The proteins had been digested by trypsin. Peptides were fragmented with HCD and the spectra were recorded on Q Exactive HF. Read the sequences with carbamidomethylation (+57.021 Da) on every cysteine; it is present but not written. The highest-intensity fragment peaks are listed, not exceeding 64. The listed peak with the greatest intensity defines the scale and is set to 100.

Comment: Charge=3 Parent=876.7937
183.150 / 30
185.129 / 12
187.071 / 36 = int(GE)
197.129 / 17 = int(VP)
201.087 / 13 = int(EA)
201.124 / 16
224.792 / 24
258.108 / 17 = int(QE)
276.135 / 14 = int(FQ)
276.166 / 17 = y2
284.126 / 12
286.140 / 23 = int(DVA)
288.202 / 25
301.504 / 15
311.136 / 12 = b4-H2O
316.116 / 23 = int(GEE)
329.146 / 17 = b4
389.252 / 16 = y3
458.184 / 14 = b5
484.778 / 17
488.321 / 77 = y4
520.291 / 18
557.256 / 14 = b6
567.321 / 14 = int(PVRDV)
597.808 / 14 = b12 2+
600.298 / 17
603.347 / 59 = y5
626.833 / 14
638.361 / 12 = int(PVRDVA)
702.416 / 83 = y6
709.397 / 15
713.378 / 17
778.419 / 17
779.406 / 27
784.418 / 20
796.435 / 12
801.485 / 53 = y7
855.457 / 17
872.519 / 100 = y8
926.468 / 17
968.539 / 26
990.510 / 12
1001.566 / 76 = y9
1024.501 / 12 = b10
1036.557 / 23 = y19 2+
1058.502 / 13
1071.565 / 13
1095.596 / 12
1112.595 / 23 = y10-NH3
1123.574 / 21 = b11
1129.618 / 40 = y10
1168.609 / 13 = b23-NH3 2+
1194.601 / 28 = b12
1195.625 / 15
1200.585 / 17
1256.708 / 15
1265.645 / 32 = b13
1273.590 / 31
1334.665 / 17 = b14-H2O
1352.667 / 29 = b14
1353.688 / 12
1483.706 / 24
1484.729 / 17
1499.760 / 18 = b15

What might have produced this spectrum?
AAGEEVPVRDVAASFQEAVVDVLTR, confident, 99%

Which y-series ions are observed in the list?
y2, y3, y4, y5, y6, y7, y8, y9, y10 and y19.

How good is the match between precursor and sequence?
Expected m/z 876.7924; deviation +1.4 ppm.

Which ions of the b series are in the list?
b4, b5, b6, b10, b11, b12, b13, b14 and b15.

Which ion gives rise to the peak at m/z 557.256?
m/z 557.256 = b6; the first 6 residues (AAGEEV), charge 1+.